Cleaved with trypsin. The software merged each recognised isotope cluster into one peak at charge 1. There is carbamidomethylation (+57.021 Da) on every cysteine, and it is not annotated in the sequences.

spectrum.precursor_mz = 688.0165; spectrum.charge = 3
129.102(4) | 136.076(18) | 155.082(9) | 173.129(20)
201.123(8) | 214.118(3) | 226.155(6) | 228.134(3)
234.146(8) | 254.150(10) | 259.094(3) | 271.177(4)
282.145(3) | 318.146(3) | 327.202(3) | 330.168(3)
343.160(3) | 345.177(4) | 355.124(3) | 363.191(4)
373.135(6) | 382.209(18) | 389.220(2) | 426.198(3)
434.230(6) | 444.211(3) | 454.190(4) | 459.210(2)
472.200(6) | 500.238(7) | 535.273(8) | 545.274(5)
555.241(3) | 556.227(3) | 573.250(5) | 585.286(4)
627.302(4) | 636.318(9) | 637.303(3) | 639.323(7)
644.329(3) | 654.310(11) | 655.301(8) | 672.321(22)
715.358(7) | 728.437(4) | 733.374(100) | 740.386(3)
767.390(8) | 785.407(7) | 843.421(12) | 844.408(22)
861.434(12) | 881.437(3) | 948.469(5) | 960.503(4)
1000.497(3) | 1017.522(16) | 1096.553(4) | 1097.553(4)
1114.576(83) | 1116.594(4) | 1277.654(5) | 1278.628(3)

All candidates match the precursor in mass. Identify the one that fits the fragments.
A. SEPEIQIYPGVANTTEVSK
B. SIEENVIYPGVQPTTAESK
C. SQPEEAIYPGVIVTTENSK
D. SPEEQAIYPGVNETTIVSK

SIEENVIYPGVQPTTAESK, choice B.

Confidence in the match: confident, 99%
Annotation: y7 at 733.374 | y11 at 1114.576 | y8-17 at 844.408 | b6 at 672.321 | a2 at 173.129 | imm. Y at 136.076 | internal-PGVQ at 382.209 | y10 at 1017.522 | y8-18 at 843.421 | y8 at 861.434 | b6-18 at 654.310 | internal-PGV at 254.150 | internal-PG at 155.082 | y6 at 636.318 | y2 at 234.146 | y5 at 535.273 | b6-17 at 655.301 | b7-18 at 767.390 | b2 at 201.123 | y7-18 at 715.358 | b7 at 785.407 | internal-PTTAE at 500.238 | y12(2+) at 639.323 | internal-EEN at 373.135 | y4 at 434.230 | b8 at 948.469 | b5 at 573.250 | y1-18 at 129.102 | y11-17 at 1097.553 | y3-18 at 345.177 | y3 at 363.191 | y9 at 960.503 | internal-EEN-18 at 355.124 | a6 at 644.329 | b3 at 330.168 | internal-ENV at 343.160 | b5-18 at 555.241 | internal-NV at 214.118 | internal-NVI at 327.202 | b5-17 at 556.227 | internal-EE at 259.094 | internal-VQ at 228.134 | y10-17 at 1000.497 | internal-YPG at 318.146 | b4 at 459.210